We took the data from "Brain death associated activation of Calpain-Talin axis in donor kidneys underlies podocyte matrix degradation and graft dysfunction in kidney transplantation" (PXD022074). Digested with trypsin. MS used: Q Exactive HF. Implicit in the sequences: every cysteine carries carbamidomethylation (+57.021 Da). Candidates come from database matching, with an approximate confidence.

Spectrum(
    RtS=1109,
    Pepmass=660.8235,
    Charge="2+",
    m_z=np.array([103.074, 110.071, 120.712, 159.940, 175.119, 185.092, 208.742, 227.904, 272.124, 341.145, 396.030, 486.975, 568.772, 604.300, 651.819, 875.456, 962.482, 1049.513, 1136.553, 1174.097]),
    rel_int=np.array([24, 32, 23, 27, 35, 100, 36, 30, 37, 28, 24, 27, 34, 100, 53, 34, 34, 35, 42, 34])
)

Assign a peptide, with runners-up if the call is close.
[+42.0106]-AASSSGEKEKER
Reliability: 99%

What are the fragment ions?
175.119 (y1); 185.092 (b2); 272.124 (b3); 341.145 (b4-H2O); 568.772 (y10++); 604.300 (y11++); 651.819 (parent-H2O++); 875.456 (y7); 962.482 (y8); 1049.513 (y9); 1136.553 (y10)

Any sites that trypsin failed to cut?
2 found, after K8 and K10.